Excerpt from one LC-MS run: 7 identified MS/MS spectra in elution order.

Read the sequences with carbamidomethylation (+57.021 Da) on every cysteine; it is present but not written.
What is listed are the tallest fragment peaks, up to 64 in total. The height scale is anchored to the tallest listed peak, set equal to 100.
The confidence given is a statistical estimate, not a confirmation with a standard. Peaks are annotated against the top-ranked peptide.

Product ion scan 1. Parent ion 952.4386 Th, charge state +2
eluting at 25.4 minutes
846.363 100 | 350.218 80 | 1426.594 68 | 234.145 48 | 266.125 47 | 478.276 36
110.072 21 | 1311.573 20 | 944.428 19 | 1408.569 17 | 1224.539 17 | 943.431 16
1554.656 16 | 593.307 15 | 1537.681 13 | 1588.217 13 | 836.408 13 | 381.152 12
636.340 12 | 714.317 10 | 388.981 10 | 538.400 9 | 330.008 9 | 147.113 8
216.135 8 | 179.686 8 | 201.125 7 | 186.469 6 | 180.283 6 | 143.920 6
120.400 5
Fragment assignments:
147.113  y(1)
234.145  y(2)
636.340  y(6)
836.408  y(8)
1224.539  y(12)
1311.573  y(13)
1554.656  y(15)
846.363  y(16)^2
350.218  b(3)
478.276  b(4)
593.307  b(5)
1426.594  b(14)
216.135  y(2)-18
943.431  p-18^2
201.125  IS internal
266.125  HQ internal
381.152  HQN[Deamidated] internal
110.072  imm H
Candidate: LVHQN[Deamidated]SASDDAEASMISK, probability 95%

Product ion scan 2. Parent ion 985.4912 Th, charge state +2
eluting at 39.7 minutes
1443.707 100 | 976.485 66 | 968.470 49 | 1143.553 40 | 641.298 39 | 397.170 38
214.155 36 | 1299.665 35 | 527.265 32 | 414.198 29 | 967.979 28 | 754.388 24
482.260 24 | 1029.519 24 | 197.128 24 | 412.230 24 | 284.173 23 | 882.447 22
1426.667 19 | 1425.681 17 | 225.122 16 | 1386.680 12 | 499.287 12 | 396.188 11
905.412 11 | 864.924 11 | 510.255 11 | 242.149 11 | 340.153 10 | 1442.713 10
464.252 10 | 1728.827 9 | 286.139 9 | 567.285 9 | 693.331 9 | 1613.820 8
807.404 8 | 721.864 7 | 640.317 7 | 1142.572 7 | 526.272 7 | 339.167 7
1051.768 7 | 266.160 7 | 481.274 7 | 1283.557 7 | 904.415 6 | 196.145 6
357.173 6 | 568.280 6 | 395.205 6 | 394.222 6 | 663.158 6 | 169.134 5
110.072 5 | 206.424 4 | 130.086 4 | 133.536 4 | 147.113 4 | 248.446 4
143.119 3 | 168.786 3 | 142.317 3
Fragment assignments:
147.113  y(1)
284.173  y(2)
412.230  y(3)
527.265  y(4)
641.298  y(5)
754.388  y(6)
882.447  y(7)
1029.519  y(8)
1143.553  y(9)
1299.665  y(11)
1386.680  y(12)
1613.820  y(15)
807.404  y(15)^2
1728.827  y(16)
864.924  y(16)^2
242.149  b(2)
357.173  b(3)
414.198  b(4)
1443.707  b(14)
130.086  y(1)-17
266.160  y(2)-18
394.222  y(3)-18
395.205  y(3)-17
1425.681  y(13)-18
1426.667  y(13)-17
225.122  b(2)-17
339.167  b(3)-18
340.153  b(3)-17
396.188  b(4)-18
397.170  b(4)-17
510.255  b(5)-17
567.285  b(6)-17
214.155  a(2)
976.485  p-18^2
286.139  IDG internal
110.072  imm H
Candidate: QIDGIGSGVNFQLNN[Deamidated]QHK, probability 90% / QIDGIGSGVNFQLN[Deamidated]NQHK, probability 10%
The doubt is over which residue is modified.

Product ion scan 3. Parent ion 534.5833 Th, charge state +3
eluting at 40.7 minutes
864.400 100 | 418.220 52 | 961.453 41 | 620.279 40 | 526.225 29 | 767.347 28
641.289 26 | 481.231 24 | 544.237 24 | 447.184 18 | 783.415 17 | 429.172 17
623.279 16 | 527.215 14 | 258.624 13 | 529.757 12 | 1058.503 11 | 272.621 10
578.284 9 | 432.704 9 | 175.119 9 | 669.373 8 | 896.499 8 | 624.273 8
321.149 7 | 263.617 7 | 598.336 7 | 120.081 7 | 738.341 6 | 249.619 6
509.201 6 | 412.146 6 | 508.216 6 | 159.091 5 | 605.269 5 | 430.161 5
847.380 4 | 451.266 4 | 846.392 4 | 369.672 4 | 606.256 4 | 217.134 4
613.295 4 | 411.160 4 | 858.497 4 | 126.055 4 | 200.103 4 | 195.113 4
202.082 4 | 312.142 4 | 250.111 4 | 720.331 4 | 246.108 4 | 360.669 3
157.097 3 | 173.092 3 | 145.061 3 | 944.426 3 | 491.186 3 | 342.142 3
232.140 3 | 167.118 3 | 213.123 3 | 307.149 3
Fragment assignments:
175.119  y(1)
232.140  y(2)
418.220  y(3)
620.279  y(5)
767.347  y(6)
864.400  y(7)
432.704  y(7)^2
961.453  y(8)
481.231  y(8)^2
1058.503  y(9)
529.757  y(9)^2
578.284  y(10)^2
145.061  b(2)
246.108  b(3)
447.184  b(5)
544.237  b(6)
641.289  b(7)
738.341  b(8)
846.392  y(7)-18
847.380  y(7)-17
944.426  y(8)-17
342.142  b(4)-18
429.172  b(5)-18
430.161  b(5)-17
526.225  b(6)-18
527.215  b(6)-17
623.279  b(7)-18
720.331  b(8)-18
613.295  a(7)
167.118  PP-28 internal
195.113  PP internal
202.082  NS internal
120.081  imm F
159.091  imm W
Candidate: SGTNSPPPPFSDWGR, probability 99%

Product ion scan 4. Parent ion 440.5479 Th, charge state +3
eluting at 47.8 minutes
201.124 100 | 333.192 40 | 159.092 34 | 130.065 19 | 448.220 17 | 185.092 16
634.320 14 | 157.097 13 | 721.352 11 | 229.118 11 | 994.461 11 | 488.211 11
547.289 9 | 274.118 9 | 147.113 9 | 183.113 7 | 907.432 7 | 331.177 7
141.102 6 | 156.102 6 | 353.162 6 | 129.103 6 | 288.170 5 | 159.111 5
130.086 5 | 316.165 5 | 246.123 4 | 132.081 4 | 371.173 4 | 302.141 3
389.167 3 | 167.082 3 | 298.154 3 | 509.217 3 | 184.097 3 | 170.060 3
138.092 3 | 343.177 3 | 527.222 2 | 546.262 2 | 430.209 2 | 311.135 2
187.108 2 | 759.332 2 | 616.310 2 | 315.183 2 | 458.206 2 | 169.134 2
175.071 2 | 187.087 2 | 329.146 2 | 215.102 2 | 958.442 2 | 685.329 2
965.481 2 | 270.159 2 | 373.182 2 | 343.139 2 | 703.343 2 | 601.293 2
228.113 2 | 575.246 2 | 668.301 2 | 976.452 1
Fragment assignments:
147.113  y(1)
333.192  y(2)
448.220  y(3)
547.289  y(4)
634.320  y(5)
721.352  y(6)
907.432  y(7)
994.461  y(8)
546.262  y(9)^2
229.118  b(2)
129.103  y(1)-18
130.086  y(1)-17
315.183  y(2)-18
316.165  y(2)-17
430.209  y(3)-18
616.310  y(5)-18
703.343  y(6)-18
976.452  y(8)-18
668.301  b(6)-18
201.124  a(2)
157.097  PS-28 internal
159.111  SV-28 internal
167.082  PS-18 internal
175.071  SS internal
185.092  PS internal
187.108  SV internal
215.102  VD internal
246.123  SW-28 internal
274.118  SW internal
353.162  PSW-18 internal
371.173  PSW internal
389.167  SSVD internal
458.206  PSWS internal
488.211  SVDW internal
159.092  imm W
Candidate: DLPSWSSVDWK, probability 99%

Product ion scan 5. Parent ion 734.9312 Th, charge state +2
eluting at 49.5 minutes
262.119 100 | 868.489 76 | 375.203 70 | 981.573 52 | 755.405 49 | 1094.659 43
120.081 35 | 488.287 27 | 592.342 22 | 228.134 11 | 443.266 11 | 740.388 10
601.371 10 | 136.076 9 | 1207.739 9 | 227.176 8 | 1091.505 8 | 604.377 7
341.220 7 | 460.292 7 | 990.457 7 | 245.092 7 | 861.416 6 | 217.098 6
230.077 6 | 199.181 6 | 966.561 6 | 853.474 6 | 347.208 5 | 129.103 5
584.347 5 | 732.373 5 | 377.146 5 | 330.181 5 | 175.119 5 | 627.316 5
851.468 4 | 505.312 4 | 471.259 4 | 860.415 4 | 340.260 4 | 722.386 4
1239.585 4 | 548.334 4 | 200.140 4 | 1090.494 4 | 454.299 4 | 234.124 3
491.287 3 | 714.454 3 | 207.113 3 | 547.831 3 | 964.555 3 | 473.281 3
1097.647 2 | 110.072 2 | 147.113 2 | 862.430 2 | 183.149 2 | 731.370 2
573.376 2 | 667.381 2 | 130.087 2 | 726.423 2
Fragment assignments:
147.113  y(1)
505.312  y(4)
592.342  y(5)
755.405  y(6)
868.489  y(7)
981.573  y(8)
491.287  y(8)^2
1094.659  y(9)
547.831  y(9)^2
1207.739  y(10)
604.377  y(10)^2
262.119  b(2)
375.203  b(3)
488.287  b(4)
601.371  b(5)
714.454  b(6)
964.555  b(8)
129.103  y(1)-18
130.087  y(1)-17
851.468  y(7)-17
245.092  b(2)-17
471.259  b(4)-17
584.347  b(5)-17
234.124  a(2)
347.208  a(3)
460.292  a(4)
573.376  a(5)
726.423  p-17^2
199.181  IL-28 internal
200.140  NI-28 internal
227.176  IL internal
228.134  NI internal
340.260  ILI internal
341.220  NIL internal
120.081  imm F
136.076  imm Y
548.334  y(9)^2 isotope
Candidate: FNILILYSTTRK, probability 99%

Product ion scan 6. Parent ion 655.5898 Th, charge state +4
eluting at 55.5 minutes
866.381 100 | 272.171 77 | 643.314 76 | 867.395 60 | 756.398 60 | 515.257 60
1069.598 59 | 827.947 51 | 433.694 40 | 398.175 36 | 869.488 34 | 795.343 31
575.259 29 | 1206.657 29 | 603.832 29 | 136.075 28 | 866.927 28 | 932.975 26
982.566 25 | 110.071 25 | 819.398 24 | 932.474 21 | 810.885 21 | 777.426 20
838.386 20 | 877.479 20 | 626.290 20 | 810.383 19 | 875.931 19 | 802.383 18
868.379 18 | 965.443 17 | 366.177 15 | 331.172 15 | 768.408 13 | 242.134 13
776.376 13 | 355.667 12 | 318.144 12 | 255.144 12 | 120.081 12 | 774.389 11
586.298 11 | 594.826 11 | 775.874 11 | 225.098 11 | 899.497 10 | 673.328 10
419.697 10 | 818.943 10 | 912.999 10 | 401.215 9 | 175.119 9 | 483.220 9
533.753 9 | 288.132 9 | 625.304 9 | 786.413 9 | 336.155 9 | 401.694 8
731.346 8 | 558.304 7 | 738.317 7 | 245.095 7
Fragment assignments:
175.119  y(1)
272.171  y(2)
401.215  y(3)
515.257  y(4)
643.314  y(5)
756.398  y(6)
869.488  y(7)
982.566  y(8)
1069.598  y(9)
1206.657  y(10)
603.832  y(10)^2
777.426  y(13)^2
827.947  y(14)^2
877.479  y(15)^2
912.999  y(16)^2
331.172  b(3)
575.259  b(5)
288.132  b(5)^2
738.317  b(6)
795.343  b(7)
398.175  b(7)^2
866.381  b(8)
433.694  b(8)^2
965.443  b(9)
533.753  b(10)^2
775.874  b(14)^2
875.931  b(16)^2
932.474  b(17)^2
255.144  y(2)-17
625.304  y(5)-18
626.290  y(5)-17
594.826  y(10)-18^2
818.943  y(14)-18^2
731.346  b(7)-64
802.383  b(8)-64
810.383  b(15)-18^2
866.927  b(16)-18^2
838.386  a(8)
225.098  HS internal
245.095  PM[Oxidation] internal
318.144  TSF-18 internal
336.155  TSF internal
110.071  imm H
120.081  imm F
136.075  imm Y
776.376  b(14)^2 isotope
810.885  b(15)-18^2 isotope
932.975  b(17)^2 isotope
Candidate: SSRPM[Oxidation]YGAVTSFLHSLIIQNEPR, probability 99%

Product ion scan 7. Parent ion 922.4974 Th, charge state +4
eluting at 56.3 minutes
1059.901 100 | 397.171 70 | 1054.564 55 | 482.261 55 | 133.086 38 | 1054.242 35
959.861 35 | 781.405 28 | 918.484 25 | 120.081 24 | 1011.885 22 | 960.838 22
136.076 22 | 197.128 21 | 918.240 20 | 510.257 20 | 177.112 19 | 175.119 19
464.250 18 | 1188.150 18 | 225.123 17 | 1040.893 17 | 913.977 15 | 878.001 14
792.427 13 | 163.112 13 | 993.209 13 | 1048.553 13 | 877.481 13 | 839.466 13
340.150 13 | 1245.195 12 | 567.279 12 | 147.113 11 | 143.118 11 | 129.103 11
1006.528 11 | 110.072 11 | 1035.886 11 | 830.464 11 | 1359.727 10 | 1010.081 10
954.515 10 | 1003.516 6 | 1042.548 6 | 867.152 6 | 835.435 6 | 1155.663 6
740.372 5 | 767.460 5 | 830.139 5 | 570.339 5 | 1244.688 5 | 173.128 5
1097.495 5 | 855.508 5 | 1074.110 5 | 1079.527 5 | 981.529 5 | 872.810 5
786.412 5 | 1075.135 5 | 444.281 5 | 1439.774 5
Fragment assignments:
175.119  y(1)
877.481  y(7)
1010.081  y(16)^2
1074.110  y(17)^2
1188.150  y(19)^2
792.427  y(19)^3
1244.688  y(20)^2
830.139  y(20)^3
872.810  y(21)^3
959.861  y(23)^3
1011.885  y(25)^3
1040.893  y(26)^3
1059.901  y(27)^3
225.123  b(2)
340.150  b(3)
397.171  b(4)
510.257  b(5)
567.279  b(6)
570.339  y(4)-18
197.128  a(2)
482.261  a(5)
918.240  p-17^4
110.072  imm H
120.081  imm F
136.076  imm Y
918.484  p-17^4 isotope
1245.195  y(20)^2 isotope
Candidate: [Gln->pyro-Glu]-QIDGIGSGVNFQLNNQHKFNILILYSTTRKER, probability 90%

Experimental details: Material from Homo sapiens was analysed. Proteins were digested with trypsin. MS/MS fragmentation: HCD.